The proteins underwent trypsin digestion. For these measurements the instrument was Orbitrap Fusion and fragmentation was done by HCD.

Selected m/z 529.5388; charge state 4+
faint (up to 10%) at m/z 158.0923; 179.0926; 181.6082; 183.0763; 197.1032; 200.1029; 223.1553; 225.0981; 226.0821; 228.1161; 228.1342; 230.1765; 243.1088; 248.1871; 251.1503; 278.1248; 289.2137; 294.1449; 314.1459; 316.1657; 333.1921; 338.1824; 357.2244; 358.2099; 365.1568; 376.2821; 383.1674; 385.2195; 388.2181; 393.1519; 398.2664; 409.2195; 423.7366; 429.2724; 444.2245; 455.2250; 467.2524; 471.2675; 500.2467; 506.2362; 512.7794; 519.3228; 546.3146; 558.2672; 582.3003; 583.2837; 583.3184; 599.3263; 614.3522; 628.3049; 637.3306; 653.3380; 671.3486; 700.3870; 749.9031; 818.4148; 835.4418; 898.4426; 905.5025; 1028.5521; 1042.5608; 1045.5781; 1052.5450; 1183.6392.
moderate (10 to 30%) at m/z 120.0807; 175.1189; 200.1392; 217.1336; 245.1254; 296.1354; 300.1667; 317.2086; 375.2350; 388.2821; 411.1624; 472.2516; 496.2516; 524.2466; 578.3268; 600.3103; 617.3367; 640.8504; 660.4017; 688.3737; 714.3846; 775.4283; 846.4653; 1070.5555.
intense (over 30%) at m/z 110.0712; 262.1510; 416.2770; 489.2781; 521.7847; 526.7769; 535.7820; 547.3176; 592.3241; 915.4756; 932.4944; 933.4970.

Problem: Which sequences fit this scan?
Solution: [TMT6plex]-SVMIDASHLPFAQNISR (confidence 0.99)

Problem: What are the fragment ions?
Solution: 110.0712 imm. H; 120.0807 imm. F; 158.0923 y1-NH3; 175.1189 y1; 197.1032 int. SH-CO; 200.1029 int. AQ; 200.1392 int. NI-CO; 223.1553 int. HL-CO; 225.0981 int. SH; 228.1342 int. NI; 243.1088 int. QN; 245.1254 y2-NH3; 251.1503 int. HL; 262.1510 y2; 278.1248 int. ASH-H2O; 296.1354 int. ASH; 300.1667 y5-H2O^2+; 314.1459 int. AQN; 316.1657 int. PFA; 338.1824 int. SHL; 357.2244 y3-H2O; 358.2099 y3-NH3; 375.2350 y3; 388.2821 a2; 398.2664 b2-H2O; 409.2195 y7-H2O^2+; 411.1624 int. DASH; 416.2770 b2; 444.2245 int. PFAQ; 471.2675 y4-H2O; 472.2516 y4-NH3; 489.2781 y4; 519.3228 a3; 526.7769 b8-H2O^2+; 535.7820 b8^2+; 547.3176 b3; 558.2672 int. PFAQN; 583.3184 b9-H2O^2+; 592.3241 b9^2+; 599.3263 y5-H2O; 600.3103 y16^3+; 617.3367 y5; 640.8504 b10^2+; 660.4017 b4; 671.3486 y6-NH3; 688.3737 y6; 714.3846 b11^2+; 749.9031 b12^2+; 775.4283 b5; 818.4148 y7-NH3; 835.4418 y7; 846.4653 b6; 905.5025 a7; 915.4756 b7-H2O; 932.4944 y8; 933.4970 b7; 1028.5521 y9-NH3; 1042.5608 a8; 1045.5781 y9; 1052.5450 b8-H2O; 1070.5555 b8; 1183.6392 b9

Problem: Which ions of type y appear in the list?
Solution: y1, y2, y3, y4, y5, y6, y7, y8, y9 and y16.

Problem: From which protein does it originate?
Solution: D-tagatose-1,6-bisphosphate aldolase subunit GatY (gatY, Q8X4R2), residues 100 to 116.

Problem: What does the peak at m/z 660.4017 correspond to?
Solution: m/z: 660.4017 | Ion: b4 | Description: the first 4 residues (SVMI), charge 1+

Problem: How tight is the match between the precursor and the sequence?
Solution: The theoretical m/z is 529.5359, which gives an error of +5.5 ppm.